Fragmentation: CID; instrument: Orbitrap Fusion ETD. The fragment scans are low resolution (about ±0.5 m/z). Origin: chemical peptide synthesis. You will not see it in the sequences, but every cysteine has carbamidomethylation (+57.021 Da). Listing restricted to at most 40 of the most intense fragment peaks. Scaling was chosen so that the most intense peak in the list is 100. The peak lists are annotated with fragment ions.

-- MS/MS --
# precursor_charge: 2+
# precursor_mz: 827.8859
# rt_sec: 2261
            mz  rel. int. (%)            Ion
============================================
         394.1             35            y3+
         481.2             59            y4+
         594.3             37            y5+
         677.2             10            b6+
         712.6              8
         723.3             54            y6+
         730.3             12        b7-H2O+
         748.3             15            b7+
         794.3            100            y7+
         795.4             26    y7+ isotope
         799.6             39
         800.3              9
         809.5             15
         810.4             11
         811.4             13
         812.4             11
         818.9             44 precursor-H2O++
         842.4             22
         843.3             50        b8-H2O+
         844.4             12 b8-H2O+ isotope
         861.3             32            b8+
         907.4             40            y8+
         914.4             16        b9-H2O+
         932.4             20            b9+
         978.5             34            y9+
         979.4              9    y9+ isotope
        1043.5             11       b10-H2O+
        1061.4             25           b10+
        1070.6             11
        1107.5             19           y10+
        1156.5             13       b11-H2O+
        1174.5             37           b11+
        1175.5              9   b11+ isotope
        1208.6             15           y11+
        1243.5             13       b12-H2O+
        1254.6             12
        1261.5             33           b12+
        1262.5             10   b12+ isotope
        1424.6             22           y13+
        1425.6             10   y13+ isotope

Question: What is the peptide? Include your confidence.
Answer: {"MVSETEAIAELSCSK": "very strong, 99%"}

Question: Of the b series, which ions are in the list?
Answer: b6, b7, b8, b9, b10, b11 and b12.

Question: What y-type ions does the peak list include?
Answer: y3, y4, y5, y6, y7, y8, y9, y10, y11 and y13.

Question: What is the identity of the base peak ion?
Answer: m/z 794.3 is identified as y7+, representing the last 7 residues (AELSCSK), charge 1+.

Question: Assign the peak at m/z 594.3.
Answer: Peak at m/z 594.3, assigned y5+: the last 5 residues (LSCSK), charge 1+.